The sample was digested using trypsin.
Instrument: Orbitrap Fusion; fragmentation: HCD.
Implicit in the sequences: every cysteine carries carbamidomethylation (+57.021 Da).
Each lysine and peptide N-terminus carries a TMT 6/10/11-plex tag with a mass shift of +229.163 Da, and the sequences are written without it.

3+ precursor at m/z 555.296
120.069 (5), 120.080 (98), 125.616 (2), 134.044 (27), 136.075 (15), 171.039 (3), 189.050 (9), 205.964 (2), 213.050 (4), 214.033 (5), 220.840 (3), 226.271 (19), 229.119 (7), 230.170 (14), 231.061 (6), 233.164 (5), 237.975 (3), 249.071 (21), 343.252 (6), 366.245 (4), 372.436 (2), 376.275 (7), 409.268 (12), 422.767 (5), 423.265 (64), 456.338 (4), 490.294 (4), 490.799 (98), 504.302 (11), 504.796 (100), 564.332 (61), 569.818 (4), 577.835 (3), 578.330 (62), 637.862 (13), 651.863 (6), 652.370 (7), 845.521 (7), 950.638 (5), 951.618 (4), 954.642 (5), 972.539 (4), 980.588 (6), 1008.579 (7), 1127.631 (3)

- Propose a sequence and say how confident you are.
  #1 KSGNYFFLDD (prob. 99%)

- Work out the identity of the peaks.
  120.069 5 n/a
120.080 98 F immonium
125.616 2 n/a
134.044 27 y1
136.075 15 Y immonium
171.039 3 n/a
189.050 9 n/a
205.964 2 n/a
213.050 4 n/a
214.033 5 n/a
220.840 3 n/a
226.271 19 n/a
229.119 7 int. LD
230.170 14 tag ion
231.061 6 y2-H2O
233.164 5 n/a
237.975 3 n/a
249.071 21 y2
343.252 6 n/a
366.245 4 b3^2+
372.436 2 n/a
376.275 7 n/a
409.268 12 n/a
422.767 5 n/a
423.265 64 b4^2+
456.338 4 n/a
490.294 4 n/a
490.799 98 n/a
504.302 11 n/a
504.796 100 b5^2+
564.332 61 n/a
569.818 4 b6-NH3^2+
577.835 3 n/a
578.330 62 b6^2+
637.862 13 n/a
651.863 6 b7^2+
652.370 7 b7^2+ isotope
845.521 7 b4
950.638 5 n/a
951.618 4 n/a
954.642 5 n/a
972.539 4 n/a
980.588 6 a5
1008.579 7 b5
1127.631 3 n/a

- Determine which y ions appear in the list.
  y1 and y2.